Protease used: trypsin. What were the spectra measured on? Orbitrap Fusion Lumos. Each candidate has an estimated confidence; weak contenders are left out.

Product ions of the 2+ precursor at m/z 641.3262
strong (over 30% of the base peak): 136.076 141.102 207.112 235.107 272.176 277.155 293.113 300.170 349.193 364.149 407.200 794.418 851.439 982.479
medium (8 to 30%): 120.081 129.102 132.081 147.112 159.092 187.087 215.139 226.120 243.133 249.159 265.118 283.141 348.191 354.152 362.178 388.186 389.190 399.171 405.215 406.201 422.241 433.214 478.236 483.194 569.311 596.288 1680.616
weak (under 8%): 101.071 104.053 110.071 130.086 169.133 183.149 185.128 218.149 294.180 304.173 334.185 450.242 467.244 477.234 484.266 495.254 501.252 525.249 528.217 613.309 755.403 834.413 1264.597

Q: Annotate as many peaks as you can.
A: 982.479 (y8+), 851.439 (y7+), 272.176 (a2+), 300.170 (b2+), 277.155 (y2-NH3+), 794.418 (y6+), 129.102 (y1-H2O+), 159.092 (imm W), 569.311 (y4+), 422.241 (y3+), 147.112 (y1+), 120.081 (imm F), 405.215 (y3-NH3+), 283.141 (int. GPQ), 104.053 (imm M), 130.086 (y1-NH3+), 294.180 (y2+), 834.413 (y7-NH3+), 101.071 (imm Q)

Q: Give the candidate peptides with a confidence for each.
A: LWMGPQFQFK
Posterior probability: 99%
Other possibilities: none close

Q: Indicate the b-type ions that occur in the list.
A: b2.